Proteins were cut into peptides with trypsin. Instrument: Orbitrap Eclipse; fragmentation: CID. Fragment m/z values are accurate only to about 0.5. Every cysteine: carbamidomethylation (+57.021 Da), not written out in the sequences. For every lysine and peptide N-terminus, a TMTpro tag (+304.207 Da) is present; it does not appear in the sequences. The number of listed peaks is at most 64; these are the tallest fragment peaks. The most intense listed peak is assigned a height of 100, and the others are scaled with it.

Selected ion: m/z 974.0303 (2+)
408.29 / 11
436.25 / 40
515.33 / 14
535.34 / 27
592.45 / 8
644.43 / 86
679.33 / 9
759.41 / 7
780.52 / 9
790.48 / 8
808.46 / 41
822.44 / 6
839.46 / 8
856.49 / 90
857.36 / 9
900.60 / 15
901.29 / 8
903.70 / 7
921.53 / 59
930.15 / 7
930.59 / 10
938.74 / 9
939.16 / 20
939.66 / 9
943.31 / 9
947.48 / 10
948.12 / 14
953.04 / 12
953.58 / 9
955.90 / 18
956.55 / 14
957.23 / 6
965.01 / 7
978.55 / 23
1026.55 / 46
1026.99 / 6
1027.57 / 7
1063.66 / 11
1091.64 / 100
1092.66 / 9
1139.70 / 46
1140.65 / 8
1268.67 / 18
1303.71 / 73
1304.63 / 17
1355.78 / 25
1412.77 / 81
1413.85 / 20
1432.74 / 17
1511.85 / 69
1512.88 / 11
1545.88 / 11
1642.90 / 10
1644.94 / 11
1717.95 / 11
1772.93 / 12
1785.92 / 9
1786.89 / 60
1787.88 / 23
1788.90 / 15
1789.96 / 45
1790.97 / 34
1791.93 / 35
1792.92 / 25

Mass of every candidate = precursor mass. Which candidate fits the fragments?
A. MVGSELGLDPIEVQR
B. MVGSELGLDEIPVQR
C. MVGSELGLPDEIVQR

C = MVGSELGLPDEIVQR. Per candidate, the matched b and y ions number 20 for A, 18 for B and 23 for C.

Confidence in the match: firm, 99%
What each peak is:
408.29 a1
436.25 b1
515.33 y4
535.34 b2
592.45 b3
644.43 y5
679.33 b4
759.41 y6
780.52 a5
790.48 b5-18
808.46 b5
839.46 y7-17
856.49 y7
857.36 y7 M+1
903.70 b6-18
921.53 b6
965.01 precursor-18^2+
978.55 b7
1026.55 y9
1063.66 a8
1091.64 b8
1092.66 b8 M+1
1139.70 y10
1140.65 y10 M+1
1268.67 y11
1303.71 b10
1304.63 b10 M+1
1355.78 y12
1412.77 y13
1413.85 y13 M+1
1432.74 b11
1511.85 y14
1512.88 y14 M+1
1545.88 b12
1644.94 b13
1772.93 b14